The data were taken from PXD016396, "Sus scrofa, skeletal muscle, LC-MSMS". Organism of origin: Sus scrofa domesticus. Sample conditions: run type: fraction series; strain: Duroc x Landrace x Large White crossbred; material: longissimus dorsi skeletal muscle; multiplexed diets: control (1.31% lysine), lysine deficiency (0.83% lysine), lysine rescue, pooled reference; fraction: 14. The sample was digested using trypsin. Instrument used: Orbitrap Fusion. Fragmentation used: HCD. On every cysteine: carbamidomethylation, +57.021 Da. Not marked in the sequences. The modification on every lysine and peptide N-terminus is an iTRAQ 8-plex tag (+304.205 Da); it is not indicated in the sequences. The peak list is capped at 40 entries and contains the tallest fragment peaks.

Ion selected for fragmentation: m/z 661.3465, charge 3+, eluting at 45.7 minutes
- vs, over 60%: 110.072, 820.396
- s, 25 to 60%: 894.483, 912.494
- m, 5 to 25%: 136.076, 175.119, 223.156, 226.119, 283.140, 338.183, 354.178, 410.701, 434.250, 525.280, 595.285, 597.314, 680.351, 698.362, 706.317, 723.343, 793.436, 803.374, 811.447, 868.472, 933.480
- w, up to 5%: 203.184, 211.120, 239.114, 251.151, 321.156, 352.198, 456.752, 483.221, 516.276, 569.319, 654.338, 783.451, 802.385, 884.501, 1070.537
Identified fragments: 175.119 = y1 +R, 338.183 = y2 +Y, 595.285 = y5 +GAE, 723.343 = y6 +Q, 820.396 = y7 +P, 410.701 = y7++, 933.480 = y8 +L, 1070.537 = y9 +H, 434.250 = b1 +E, 597.314 = b2 +Y, 698.362 = b3 +T, 811.447 = b4 +L, 912.494 = b5 +T, 525.280 = b6++ +H, 321.156 = y2-NH3, 706.317 = y6-NH3, 802.385 = y7-H2O, 803.374 = y7-NH3, 680.351 = b3-H2O, 793.436 = b4-H2O, 894.483 = b5-H2O, 516.276 = b6-H2O++, 569.319 = a2, 783.451 = a4, 884.501 = a5, 211.120 = int. TH-CO, 223.156 = int. HL-CO, 226.119 = int. PQ, 239.114 = int. TH, 251.151 = int. HL, 283.140 = int. PQG, 352.198 = int. LTH, 354.178 = int. PQGA, 483.221 = int. PQGAE, 110.072 = H immonium, 136.076 = Y immonium
Suggested sequence: EYTLTHLPQGAEYR [0.99]
PTMs: only the fixed ones; Chemical formula: C82[13C]7H136N23[15N]O27; Monoisotopic mass: 1981.0212 Da; Explained intensity: 95%; Backbone bonds with an ion: 11 of 13; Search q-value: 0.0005; Order not shown by the fragments: G10-E12